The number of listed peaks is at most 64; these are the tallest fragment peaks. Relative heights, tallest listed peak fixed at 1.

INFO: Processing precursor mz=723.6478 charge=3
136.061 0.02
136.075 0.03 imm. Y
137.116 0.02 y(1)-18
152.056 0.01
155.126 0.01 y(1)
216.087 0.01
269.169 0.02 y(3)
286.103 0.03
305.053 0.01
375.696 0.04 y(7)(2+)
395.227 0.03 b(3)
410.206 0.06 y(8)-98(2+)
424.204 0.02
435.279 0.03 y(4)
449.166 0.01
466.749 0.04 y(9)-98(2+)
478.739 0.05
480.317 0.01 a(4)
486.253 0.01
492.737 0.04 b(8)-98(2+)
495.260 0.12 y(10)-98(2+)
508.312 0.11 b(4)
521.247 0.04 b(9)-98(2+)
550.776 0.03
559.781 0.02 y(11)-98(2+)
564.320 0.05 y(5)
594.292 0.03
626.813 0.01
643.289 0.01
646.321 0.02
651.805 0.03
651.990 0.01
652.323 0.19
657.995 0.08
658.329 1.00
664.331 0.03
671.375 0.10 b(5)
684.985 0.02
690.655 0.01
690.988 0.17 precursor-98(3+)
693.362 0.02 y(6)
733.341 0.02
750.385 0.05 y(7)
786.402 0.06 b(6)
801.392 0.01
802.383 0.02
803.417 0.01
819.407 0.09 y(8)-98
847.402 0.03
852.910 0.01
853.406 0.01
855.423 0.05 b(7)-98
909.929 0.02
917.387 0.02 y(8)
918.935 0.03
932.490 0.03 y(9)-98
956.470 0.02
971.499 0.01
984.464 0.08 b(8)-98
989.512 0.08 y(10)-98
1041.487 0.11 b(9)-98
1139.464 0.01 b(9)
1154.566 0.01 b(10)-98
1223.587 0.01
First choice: R(+10)EVLYDS(ph)EGLS(ph)GEER(+10)GGK(+8) (confidence 99%)
Modifications: a heavy SILAC label on R1, phosphorylation on S7, phosphorylation on S11, a heavy SILAC label on R15 and a heavy SILAC label on K18; Molecular formula: C64[13C]18H135N15[15N]10O38P2; Calculated mass: 2167.9182 Da; Precursor error: +1.5 ppm; Explained intensity: 46%; Cleavages seen: 12 of 17; Organism: Homo sapiens; Precursor neutral mass: 2167.922 Da

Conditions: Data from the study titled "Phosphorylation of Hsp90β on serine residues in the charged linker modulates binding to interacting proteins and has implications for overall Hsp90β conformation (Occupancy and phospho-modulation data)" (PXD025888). Source organism: Homo sapiens. The data come from Orbitrap Fusion.